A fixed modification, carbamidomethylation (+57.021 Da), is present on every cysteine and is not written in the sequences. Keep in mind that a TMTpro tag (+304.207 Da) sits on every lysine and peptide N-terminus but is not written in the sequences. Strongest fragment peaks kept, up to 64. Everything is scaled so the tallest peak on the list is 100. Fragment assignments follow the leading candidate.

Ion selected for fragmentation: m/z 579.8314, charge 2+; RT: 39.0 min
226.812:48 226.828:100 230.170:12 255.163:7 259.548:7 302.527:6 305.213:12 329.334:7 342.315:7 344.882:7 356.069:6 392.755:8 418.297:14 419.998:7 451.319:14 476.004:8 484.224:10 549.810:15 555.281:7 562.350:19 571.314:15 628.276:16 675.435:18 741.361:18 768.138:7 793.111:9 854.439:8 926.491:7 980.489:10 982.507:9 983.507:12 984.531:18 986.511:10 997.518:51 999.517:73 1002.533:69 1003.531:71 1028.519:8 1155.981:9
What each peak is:
305.213,intact tag
418.297,b1
484.224,y4
571.314,p-NH3(2+)
628.276,y6
675.435,b4
741.361,y7
984.531,b7
Suggested sequence: LLGSHGDR (90%)
PTMs: only the fixed ones
Precursor error: +0.4 ppm
Explained intensity: 16%
Species: Bdellovibrio bacteriovorus
Precursor neutral mass: 1157.648 Da
Order not fixed by the main ion series: G3-S4, H5-D7

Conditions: Species: Bdellovibrio bacteriovorus HD100. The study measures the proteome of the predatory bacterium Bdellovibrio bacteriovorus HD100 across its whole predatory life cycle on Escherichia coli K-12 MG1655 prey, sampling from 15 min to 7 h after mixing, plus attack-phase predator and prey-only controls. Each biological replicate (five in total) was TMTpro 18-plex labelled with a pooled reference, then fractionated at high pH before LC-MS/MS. Sample conditions: strain: HD100 and K-12 MG1655; material: cell pellet; genotype: wild type; medium: Ca/HEPES buffer. Proteolytic enzyme: trypsin. The instrument in this experiment was Orbitrap Fusion Lumos.